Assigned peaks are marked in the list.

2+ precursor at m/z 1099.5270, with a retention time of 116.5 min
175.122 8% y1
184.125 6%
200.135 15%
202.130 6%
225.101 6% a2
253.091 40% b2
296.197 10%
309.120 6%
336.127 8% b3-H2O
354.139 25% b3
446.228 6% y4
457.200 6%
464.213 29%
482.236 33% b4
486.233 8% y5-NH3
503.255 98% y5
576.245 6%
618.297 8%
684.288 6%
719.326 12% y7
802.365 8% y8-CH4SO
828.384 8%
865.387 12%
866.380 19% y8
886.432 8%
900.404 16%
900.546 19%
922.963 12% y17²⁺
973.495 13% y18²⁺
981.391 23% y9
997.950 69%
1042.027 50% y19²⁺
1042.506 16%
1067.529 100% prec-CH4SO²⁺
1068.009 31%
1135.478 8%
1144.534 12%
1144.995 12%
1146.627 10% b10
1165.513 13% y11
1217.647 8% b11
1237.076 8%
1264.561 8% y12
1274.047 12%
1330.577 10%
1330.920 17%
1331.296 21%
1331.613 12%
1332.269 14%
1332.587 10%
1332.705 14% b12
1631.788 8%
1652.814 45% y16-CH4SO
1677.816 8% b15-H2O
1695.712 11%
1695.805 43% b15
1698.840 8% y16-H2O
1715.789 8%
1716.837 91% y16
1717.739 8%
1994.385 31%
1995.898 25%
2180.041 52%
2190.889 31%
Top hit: DHTKPVQQVLADM[+15.9949]TN[+0.9840]GGVDR
Probability: 99%
Chemical formula: C90H148N28O34S | Theoretical neutral mass: 2197.0433 Da | Error: -1.8 ppm | Matched intensity: 55% | Cleavages seen: 13 of 19 | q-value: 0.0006 | Stretches of unproven order: P5-Q8, T14-N15, G17-D19

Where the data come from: Conditions of this sample: organism: Hordeum vulgare; strain: Golden Promise; material: embryo; extract: phosphopeptide enrichment (HAMMOC, titania). The digestion used trypsin. Spectra were acquired on TripleTOF 5600.